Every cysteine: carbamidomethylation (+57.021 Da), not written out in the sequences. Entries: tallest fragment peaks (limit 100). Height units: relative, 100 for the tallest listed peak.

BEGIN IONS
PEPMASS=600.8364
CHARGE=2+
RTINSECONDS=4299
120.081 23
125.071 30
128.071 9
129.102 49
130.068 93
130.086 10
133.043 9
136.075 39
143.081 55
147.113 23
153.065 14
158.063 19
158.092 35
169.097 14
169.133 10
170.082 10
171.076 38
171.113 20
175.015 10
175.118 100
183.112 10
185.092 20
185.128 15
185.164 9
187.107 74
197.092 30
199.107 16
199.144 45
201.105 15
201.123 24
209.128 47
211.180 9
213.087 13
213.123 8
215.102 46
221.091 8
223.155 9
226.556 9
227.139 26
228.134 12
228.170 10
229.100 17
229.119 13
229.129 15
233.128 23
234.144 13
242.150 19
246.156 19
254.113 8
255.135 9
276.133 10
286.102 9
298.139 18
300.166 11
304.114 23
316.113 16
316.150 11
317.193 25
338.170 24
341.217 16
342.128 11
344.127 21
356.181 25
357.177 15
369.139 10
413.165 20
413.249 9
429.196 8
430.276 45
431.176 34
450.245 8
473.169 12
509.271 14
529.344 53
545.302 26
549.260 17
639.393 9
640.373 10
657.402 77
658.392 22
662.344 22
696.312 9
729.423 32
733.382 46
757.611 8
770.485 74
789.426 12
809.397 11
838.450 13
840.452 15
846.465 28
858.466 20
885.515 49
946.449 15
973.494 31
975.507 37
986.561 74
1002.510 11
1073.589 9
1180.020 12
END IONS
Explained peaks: y1 +R at 175.118, y2 +A at 246.156, y3 +A at 317.193, y4 +L at 430.276, y5 +V at 529.344, y6 +Q at 657.402, y7 +L at 770.485, y8 +D at 885.515, y9 +T at 986.561, y10 +S at 1073.589, b1 +[Delta:H(2)C(2)]-T at 128.071, b2 +S at 215.102, b3 +T at 316.150, b4 +D at 431.176, y1-NH3 at 158.092, y2-NH3 at 229.129, y3-NH3 at 300.166, y4-NH3 at 413.249, y6-NH3 at 640.373, b2-H2O at 197.092, b3-H2O at 298.139, b4-H2O at 413.165, a2 at 187.107, internal-STD-H2O at 286.102, internal-STD at 304.114, internal-LQV at 341.217, internal-DLQ at 357.177
Possible identities:
- [Delta:H(2)C(2)]-TSTDLQVLAAR	90%
Mods: an acetaldehyde adduct on the N-terminus; Monoisotopic mass: 1199.6510 Da; Matched intensity: 39%; Bond coverage: 10 of 10; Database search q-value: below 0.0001; Source protein: 5'-3' exonuclease PLD4 (PLD4, Q96BZ4); Location: 186-196

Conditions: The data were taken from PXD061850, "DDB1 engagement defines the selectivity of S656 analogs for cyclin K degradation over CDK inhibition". Organism: Homo sapiens. Conditions of this sample: strain: OCI-AML5; material: cells. Digestion: trypsin. Instrument used: Q Exactive HF. Fragmentation used: HCD.